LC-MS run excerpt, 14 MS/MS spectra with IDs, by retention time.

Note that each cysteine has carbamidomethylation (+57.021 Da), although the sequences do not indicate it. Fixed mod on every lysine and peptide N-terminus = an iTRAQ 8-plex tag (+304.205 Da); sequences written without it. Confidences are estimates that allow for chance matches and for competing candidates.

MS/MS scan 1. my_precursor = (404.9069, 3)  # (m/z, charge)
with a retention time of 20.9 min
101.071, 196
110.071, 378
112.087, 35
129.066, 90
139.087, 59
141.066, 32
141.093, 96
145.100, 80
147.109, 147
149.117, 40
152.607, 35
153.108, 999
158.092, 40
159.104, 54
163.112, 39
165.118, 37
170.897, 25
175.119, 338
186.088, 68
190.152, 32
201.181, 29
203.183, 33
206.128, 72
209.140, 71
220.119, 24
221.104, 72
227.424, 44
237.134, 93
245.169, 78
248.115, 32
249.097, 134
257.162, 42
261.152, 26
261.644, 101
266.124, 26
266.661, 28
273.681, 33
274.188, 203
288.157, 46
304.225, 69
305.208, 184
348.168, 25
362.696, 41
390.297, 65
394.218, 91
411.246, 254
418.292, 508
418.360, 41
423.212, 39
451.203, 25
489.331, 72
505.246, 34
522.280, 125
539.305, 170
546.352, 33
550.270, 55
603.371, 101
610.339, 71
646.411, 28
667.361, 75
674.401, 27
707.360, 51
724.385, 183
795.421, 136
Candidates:
#1 LAGGAQHVR 99%
Modifications: only the fixed ones
Backbone bonds with an ion: 8 of 8
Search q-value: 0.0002
Precursor neutral mass: 1211.699 Da
Peak identities: y1 at 175.12, y2 at 274.19, y3 at 411.25, y3 2+ at 206.13, y4 at 539.31, y5 at 610.34, y6 at 667.36, y7 at 724.39, y7 2+ at 362.70, y8 at 795.42, b1 at 418.29, b2 at 489.33, b3 at 546.35, b4 at 603.37, y1-NH3 at 158.09, y2-NH3 at 257.16, y3-NH3 at 394.22, y4-NH3 at 522.28, y4-NH3 2+ at 261.64, y7-NH3 at 707.36, a1 at 390.30, int AG at 129.07, int AGG at 186.09, int HV-CO at 209.14, int HV at 237.13, int QH at 266.12, imm(Q) at 101.07, imm(H) at 110.07, imm(R-NH3) at 112.09

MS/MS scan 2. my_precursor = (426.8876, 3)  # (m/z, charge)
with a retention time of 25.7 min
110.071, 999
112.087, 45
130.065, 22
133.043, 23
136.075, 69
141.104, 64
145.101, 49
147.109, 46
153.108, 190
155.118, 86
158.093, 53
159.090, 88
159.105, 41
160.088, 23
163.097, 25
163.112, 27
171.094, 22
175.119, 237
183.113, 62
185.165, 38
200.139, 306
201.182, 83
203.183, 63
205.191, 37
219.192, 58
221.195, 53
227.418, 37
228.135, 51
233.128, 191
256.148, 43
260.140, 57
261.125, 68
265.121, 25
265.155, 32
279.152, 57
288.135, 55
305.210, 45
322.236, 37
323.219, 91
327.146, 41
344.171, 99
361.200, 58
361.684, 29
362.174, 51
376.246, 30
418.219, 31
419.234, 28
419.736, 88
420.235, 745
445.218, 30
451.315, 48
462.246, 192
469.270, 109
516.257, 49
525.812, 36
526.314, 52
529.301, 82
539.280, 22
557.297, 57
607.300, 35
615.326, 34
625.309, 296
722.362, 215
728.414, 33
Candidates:
#1 DHPYTWR 99%
Modifications: only the fixed ones
Backbone bonds with an ion: 6 of 6
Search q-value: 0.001
Precursor neutral mass: 1277.641 Da
Peak identities: y1 at 175.12, y2 at 361.20, y3 at 462.25, y4 at 625.31, y5 at 722.36, y5 2+ at 361.68, b1 at 420.24, b2 at 557.30, b2 2+ at 279.15, y1-NH3 at 158.09, y2-NH3 at 344.17, y3-NH3 at 445.22, y4-H2O at 607.30, b2-H2O at 539.28, a2 at 529.30, int PY-CO at 233.13, int TW-CO at 260.14, int PY at 261.13, int TW at 288.14, int PYT at 362.17, imm(H) at 110.07, imm(R-NH3) at 112.09, imm(Y) at 136.08, imm(W) at 159.09, intact tag at 305.21

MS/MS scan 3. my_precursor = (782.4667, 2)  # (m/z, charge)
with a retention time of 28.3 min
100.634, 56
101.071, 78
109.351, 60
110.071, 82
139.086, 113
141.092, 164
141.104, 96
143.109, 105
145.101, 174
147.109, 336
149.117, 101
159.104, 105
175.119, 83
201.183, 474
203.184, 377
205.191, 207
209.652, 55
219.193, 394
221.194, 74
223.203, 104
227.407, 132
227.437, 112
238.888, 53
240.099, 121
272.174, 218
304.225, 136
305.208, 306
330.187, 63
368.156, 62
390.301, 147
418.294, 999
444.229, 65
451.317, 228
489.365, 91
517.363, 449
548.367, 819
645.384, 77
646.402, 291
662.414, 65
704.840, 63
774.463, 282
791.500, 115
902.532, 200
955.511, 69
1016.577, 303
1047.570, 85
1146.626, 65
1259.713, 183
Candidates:
#1 LVEQQNPK 99%
Modifications: only the fixed ones
Backbone bonds with an ion: 7 of 7
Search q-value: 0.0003
Precursor neutral mass: 1562.919 Da
Peak identities: y1 at 451.32, y2 at 548.37, y3 at 662.41, y6 at 1047.57, y7 at 1146.63, b1 at 418.29, b2 at 517.36, b3 at 646.40, b4 at 774.46, b5 at 902.53, b6 at 1016.58, y3-NH3 at 645.38, a1 at 390.30, a2 at 489.37, imm(Q) at 101.07

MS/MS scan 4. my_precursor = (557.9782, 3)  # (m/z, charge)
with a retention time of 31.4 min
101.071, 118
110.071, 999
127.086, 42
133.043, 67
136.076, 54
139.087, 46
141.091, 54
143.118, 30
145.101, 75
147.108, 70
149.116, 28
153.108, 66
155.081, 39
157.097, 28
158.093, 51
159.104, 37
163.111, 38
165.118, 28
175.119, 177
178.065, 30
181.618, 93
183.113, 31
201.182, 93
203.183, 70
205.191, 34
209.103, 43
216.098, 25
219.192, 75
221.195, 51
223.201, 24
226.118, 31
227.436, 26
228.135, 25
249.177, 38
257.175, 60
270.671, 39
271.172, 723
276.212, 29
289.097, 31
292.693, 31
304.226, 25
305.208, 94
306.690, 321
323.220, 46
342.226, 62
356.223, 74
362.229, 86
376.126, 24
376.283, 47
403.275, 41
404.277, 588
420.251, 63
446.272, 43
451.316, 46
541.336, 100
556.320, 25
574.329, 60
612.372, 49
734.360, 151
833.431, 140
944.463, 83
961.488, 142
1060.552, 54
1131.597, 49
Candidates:
#1 VHAVQVCQSALR 99%
Modifications: only the fixed ones
Backbone bonds with an ion: 9 of 11
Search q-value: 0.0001
Precursor neutral mass: 1670.913 Da
Peak identities: y1 at 175.12, y4 at 446.27, y5 at 574.33, y6 at 734.36, y7 at 833.43, y8 at 961.49, y9 at 1060.55, y10 at 1131.60, b1 at 404.28, b2 at 541.34, b2 2+ at 271.17, b3 at 612.37, b3 2+ at 306.69, b4 2+ at 356.22, b5 2+ at 420.25, y1-NH3 at 158.09, y5-H2O at 556.32, y8-NH3 at 944.46, a1 at 376.28, int HA at 209.10, int QS at 216.10, int VQ at 228.14, int CQ at 289.10, int CQS at 376.13, imm(Q) at 101.07, imm(H) at 110.07, imm(C(cam)) at 133.04

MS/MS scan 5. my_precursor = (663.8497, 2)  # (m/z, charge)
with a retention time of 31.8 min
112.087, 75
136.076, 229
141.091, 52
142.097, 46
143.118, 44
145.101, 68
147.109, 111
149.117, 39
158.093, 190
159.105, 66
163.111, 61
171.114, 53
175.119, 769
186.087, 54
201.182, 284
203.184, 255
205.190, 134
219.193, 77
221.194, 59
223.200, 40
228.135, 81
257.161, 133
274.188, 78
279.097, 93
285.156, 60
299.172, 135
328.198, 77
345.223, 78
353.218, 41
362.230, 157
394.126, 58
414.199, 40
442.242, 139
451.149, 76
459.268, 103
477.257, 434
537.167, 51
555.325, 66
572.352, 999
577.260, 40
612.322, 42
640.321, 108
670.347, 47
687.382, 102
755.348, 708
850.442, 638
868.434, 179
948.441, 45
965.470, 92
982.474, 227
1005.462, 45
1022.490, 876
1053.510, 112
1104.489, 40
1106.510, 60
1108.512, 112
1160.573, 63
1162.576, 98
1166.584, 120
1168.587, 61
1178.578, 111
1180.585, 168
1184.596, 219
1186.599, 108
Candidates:
#1 GDYDLNAVR 99%
Modifications: only the fixed ones
Backbone bonds with an ion: 8 of 8
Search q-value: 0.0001
Precursor neutral mass: 1325.685 Da
Peak identities: y1 at 175.12, y2 at 274.19, y3 at 345.22, y4 at 459.27, y5 at 572.35, y6 at 687.38, y7 at 850.44, y8 at 965.47, b1 at 362.23, b2 at 477.26, b3 at 640.32, b4 at 755.35, b5 at 868.43, b6 at 982.47, b7 at 1053.51, y1-NH3 at 158.09, y2-NH3 at 257.16, y3-NH3 at 328.20, y4-NH3 at 442.24, y5-NH3 at 555.33, y6-NH3 at 670.35, y8-NH3 at 948.44, a3 at 612.32, int AV-CO at 143.12, int AV at 171.11, int NA at 186.09, int LN at 228.14, int DY at 279.10, int NAV at 285.16, int LNA at 299.17, int DYD at 394.13, int DLNA at 414.20, imm(R-NH3) at 112.09, imm(Y) at 136.08

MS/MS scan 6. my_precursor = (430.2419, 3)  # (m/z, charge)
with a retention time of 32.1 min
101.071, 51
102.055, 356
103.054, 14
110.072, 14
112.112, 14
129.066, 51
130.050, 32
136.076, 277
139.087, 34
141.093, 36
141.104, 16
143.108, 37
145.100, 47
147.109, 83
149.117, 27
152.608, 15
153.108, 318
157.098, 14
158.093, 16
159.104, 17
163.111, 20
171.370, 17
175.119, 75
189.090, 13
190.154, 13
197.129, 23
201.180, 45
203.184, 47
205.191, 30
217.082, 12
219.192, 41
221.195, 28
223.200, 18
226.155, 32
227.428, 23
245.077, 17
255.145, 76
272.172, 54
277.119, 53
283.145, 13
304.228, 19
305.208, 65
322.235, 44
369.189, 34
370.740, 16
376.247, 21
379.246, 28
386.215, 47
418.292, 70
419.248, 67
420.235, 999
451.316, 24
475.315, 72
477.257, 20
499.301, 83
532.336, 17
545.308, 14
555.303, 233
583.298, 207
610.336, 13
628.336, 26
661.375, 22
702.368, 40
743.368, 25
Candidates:
#1 LGADEINPR 90%
Modifications: only the fixed ones
Backbone bonds with an ion: 8 of 8
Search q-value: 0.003
Precursor neutral mass: 1287.704 Da
Peak identities: y1 at 175.12, y2 at 272.17, y3 at 386.22, y4 at 499.30, y5 at 628.34, y6 at 743.37, b1 at 418.29, b2 at 475.32, b4 at 661.38, y1-NH3 at 158.09, y2-NH3 at 255.15, y3-NH3 at 369.19, y5-H2O at 610.34, imm(E) at 102.06

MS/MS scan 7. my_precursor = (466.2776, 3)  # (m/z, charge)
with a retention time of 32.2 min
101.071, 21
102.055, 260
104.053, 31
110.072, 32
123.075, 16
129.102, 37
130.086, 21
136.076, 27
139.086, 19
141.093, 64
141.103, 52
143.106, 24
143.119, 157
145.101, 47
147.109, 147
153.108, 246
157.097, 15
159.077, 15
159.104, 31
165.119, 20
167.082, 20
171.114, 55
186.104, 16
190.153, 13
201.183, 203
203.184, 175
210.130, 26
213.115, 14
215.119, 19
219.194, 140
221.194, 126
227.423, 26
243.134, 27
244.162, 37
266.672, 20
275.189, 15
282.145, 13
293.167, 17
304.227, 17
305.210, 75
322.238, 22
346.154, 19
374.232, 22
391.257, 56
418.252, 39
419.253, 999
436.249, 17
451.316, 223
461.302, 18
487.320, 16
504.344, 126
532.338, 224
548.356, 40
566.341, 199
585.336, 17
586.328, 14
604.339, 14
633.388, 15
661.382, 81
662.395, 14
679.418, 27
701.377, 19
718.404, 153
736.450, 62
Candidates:
#1 NIEGLDK 99%
Modifications: only the fixed ones
Backbone bonds with an ion: 6 of 6
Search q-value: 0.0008
Precursor neutral mass: 1395.811 Da
Peak identities: y1 at 451.32, y2 at 566.34, y3 at 679.42, y4 at 736.45, b1 at 419.25, b2 at 532.34, b3 at 661.38, b4 at 718.40, y3-NH3 at 662.40, b4-NH3 at 701.38, a1 at 391.26, a2 at 504.34, a3 at 633.39, int IE at 243.13, imm(E) at 102.06, intact tag at 305.21

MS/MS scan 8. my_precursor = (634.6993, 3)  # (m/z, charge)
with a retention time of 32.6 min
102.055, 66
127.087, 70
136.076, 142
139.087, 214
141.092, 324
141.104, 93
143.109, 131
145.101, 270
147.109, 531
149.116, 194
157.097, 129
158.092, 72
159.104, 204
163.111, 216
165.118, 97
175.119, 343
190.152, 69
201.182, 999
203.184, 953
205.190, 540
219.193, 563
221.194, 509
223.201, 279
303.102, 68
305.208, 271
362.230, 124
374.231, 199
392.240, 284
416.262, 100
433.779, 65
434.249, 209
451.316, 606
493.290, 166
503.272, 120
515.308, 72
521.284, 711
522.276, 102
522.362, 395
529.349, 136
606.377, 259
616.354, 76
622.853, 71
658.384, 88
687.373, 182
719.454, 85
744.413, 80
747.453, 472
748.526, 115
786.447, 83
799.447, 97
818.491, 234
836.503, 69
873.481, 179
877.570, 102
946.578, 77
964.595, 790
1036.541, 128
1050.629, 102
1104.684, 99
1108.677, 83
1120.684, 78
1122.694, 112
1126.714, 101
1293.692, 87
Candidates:
#1 EKYSQELAAVR 90%
Modifications: only the fixed ones
Backbone bonds with an ion: 8 of 10
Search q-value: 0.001
Precursor neutral mass: 1901.076 Da
Peak identities: y1 at 175.12, y4 at 416.26, y5 at 529.35, y6 at 658.38, y7 at 786.45, y8 at 873.48, y9 at 1036.54, b1 at 434.25, b2 2+ at 433.78, b3 2+ at 515.31, b5 2+ at 622.85, b6 2+ at 687.37, y1-NH3 at 158.09, imm(E) at 102.06, imm(Y) at 136.08

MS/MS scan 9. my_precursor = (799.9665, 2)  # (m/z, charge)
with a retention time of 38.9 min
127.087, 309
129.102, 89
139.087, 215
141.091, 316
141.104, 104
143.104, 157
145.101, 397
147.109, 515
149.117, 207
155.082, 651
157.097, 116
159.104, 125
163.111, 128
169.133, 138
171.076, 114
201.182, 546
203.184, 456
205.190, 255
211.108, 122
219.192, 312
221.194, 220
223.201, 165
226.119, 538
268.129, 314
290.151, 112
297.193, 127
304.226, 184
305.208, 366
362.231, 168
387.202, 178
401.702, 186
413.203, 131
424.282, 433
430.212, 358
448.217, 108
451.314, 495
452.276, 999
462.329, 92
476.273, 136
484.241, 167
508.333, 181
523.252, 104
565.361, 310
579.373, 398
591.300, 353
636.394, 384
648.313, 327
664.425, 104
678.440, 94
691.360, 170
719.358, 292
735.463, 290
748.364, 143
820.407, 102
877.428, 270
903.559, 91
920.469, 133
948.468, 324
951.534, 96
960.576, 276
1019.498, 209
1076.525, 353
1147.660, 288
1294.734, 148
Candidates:
#1 FPVTDAVNK 99%
Modifications: only the fixed ones
Backbone bonds with an ion: 6 of 8
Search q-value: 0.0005
Precursor neutral mass: 1597.918 Da
Peak identities: y1 at 451.31, y2 at 565.36, y3 at 664.43, y4 at 735.46, y6 at 951.53, y6 2+ at 476.27, y8 at 1147.66, b1 at 452.28, a1 at 424.28, intact tag at 305.21

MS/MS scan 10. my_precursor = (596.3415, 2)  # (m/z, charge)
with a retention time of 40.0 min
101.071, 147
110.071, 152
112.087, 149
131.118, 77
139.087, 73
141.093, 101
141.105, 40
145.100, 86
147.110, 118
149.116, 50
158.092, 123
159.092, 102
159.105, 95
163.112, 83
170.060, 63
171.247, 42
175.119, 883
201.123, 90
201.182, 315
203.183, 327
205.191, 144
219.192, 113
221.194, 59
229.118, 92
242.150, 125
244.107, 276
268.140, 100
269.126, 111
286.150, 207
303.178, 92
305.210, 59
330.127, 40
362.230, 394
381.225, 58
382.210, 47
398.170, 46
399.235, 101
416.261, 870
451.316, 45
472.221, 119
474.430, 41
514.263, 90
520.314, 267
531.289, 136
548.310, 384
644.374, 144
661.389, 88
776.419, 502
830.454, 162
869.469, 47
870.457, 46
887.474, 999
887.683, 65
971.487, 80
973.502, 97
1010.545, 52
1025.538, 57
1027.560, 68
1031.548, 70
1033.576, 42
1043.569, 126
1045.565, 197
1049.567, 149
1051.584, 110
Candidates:
#1 GWIDLQR 99%
Modifications: only the fixed ones
Backbone bonds with an ion: 6 of 6
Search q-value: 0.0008
Precursor neutral mass: 1190.668 Da
Peak identities: y1 at 175.12, y2 at 303.18, y3 at 416.26, y4 at 531.29, y5 at 644.37, y6 at 830.45, b1 at 362.23, b2 at 548.31, b3 at 661.39, b4 at 776.42, y1-NH3 at 158.09, y2-NH3 at 286.15, y3-NH3 at 399.24, y4-NH3 at 514.26, a2 at 520.31, int ID-CO at 201.12, int ID at 229.12, int LQ at 242.15, imm(Q) at 101.07, imm(R-NH3) at 112.09, imm(W) at 159.09, intact tag at 305.21

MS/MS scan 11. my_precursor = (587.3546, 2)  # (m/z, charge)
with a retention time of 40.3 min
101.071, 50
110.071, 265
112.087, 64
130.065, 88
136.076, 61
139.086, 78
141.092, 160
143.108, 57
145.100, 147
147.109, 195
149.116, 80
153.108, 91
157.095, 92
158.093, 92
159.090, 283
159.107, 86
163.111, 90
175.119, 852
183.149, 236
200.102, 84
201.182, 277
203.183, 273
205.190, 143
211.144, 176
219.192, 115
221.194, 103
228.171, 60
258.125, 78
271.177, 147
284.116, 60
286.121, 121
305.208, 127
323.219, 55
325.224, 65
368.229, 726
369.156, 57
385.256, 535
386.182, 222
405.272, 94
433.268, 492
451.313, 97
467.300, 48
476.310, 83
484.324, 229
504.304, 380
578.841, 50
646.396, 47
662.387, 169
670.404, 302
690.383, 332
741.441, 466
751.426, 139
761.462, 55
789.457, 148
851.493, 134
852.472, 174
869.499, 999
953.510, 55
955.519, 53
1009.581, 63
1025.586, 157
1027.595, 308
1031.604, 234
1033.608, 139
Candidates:
#1 QAWVPLR 95%
Modifications: only the fixed ones
Backbone bonds with an ion: 5 of 6
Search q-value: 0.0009
Precursor neutral mass: 1172.695 Da
Peak identities: y1 at 175.12, y3 at 385.26, y4 at 484.32, y5 at 670.40, y6 at 741.44, b1 at 433.27, b2 at 504.30, b3 at 690.38, b4 at 789.46, y1-NH3 at 158.09, y2-NH3 at 271.18, y3-NH3 at 368.23, y4-NH3 at 467.30, a1 at 405.27, a2 at 476.31, a3 at 662.39, a4 at 761.46, prec-NH3 2+ at 578.84, int PL-CO at 183.15, int PL at 211.14, int AW at 258.13, imm(Q) at 101.07, imm(R-NH3) at 112.09, imm(W) at 159.09

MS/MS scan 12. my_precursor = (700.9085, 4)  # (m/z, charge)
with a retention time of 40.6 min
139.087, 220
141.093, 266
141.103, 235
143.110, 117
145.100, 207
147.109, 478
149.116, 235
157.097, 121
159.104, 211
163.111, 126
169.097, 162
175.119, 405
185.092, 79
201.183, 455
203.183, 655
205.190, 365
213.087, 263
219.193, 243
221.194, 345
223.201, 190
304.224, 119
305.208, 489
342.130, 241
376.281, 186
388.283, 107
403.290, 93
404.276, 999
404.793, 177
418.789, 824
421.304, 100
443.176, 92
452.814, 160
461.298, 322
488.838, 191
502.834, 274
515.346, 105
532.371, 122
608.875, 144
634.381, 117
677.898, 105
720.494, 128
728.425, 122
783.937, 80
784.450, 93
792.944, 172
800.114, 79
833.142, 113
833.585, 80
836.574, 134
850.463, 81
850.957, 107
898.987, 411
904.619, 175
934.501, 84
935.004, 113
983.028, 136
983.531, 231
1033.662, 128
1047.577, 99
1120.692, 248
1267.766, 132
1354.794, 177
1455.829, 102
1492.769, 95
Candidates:
#1 VKPAPDETSFSEALLKR 99%
Modifications: only the fixed ones
Backbone bonds with an ion: 15 of 16
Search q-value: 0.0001
Precursor neutral mass: 2799.605 Da
Peak identities: y1 at 175.12, y3 at 720.49, y4 at 833.59, y5 at 904.62, y5 2+ at 452.81, y6 at 1033.66, y7 at 1120.69, y8 at 1267.77, y8 2+ at 634.38, y9 at 1354.79, y9 2+ at 677.90, y10 at 1455.83, y10 2+ at 728.43, y11 2+ at 792.94, y12 2+ at 850.46, y13 2+ at 898.99, y14 2+ at 934.50, y15 2+ at 983.03, b1 at 404.28, b2 at 836.57, b2 2+ at 418.79, b4 2+ at 502.83, b6 2+ at 608.88, y11-H2O 2+ at 783.94, a1 at 376.28, int PA-CO at 141.10, int PA at 169.10, int PD-CO at 185.09, int PD at 213.09, int PDE at 342.13, int PDET at 443.18, y12 2+ 13C at 850.96, y14 2+ 13C at 935.00, y15 2+ 13C at 983.53

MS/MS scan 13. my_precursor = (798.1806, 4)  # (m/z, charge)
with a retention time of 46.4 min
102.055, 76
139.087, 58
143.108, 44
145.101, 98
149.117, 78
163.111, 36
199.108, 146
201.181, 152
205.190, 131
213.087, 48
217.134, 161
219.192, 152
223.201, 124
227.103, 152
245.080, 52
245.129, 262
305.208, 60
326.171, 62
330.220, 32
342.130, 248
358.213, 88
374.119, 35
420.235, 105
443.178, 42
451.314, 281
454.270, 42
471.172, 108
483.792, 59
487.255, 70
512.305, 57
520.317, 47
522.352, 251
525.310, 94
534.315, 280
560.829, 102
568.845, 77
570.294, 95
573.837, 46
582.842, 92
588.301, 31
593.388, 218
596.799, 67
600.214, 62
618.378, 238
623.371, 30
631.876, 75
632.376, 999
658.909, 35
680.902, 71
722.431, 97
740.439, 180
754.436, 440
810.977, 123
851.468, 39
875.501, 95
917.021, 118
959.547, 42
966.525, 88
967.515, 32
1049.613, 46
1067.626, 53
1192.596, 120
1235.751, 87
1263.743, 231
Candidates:
#1 DKNTPVPFIETFPEDEEAAK 99%
Modifications: only the fixed ones
Backbone bonds with an ion: 15 of 19
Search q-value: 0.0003
Precursor neutral mass: 3188.693 Da
Peak identities: y1 at 451.31, y2 at 522.35, y3 at 593.39, y4 at 722.43, y5 at 851.47, y8 at 1192.60, y8 2+ at 596.80, b1 at 420.24, b3 2+ at 483.79, b4 at 1067.63, b4 2+ at 534.32, b5 2+ at 582.84, b6 at 1263.74, b6 2+ at 632.38, b7 2+ at 680.90, b8 2+ at 754.44, b9 2+ at 810.98, b10 2+ at 875.50, b4-H2O at 1049.61, b4-H2O 2+ at 525.31, b5-H2O 2+ at 573.84, b6-H2O 2+ at 623.37, b11-H2O 2+ at 917.02, a6 at 1235.75, int TP at 199.11, int PF-CO at 217.13, int PE at 227.10, int PF at 245.13, int PED at 342.13, int PFI at 358.21, int EDE at 374.12, int PEDE at 471.17, int PFIE at 487.26, int PFIET at 588.30, int PEDEE at 600.21, imm(E) at 102.06, intact tag at 305.21

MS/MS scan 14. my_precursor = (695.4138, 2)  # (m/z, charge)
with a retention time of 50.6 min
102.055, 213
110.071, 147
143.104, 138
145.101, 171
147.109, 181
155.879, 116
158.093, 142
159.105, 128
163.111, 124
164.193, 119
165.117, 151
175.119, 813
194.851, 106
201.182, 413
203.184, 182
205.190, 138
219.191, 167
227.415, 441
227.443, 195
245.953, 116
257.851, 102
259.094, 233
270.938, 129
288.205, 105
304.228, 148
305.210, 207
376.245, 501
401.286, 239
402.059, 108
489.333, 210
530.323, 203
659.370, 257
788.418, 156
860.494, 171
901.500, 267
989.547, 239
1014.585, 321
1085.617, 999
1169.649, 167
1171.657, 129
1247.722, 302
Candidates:
#1 ALLEEELLR 99%
Modifications: only the fixed ones
Backbone bonds with an ion: 8 of 8
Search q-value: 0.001
Precursor neutral mass: 1388.813 Da
Peak identities: y1 at 175.12, y2 at 288.21, y3 at 401.29, y4 at 530.32, y5 at 659.37, y6 at 788.42, y7 at 901.50, y8 at 1014.59, b1 at 376.25, b2 at 489.33, b5 at 860.49, b6 at 989.55, y1-NH3 at 158.09, imm(E) at 102.06, intact tag at 305.21

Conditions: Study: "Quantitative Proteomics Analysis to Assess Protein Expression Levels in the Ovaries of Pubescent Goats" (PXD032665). Species sampled: Capra hircus. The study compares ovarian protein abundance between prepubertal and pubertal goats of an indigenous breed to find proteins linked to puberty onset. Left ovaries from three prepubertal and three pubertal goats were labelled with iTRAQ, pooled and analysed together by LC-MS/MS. The sample: strain: Anhui white goat; material: ovary; itraq mix: prepubertal and pubertal ovaries. The sample was digested using trypsin. The spectra were recorded on Q Exactive HF.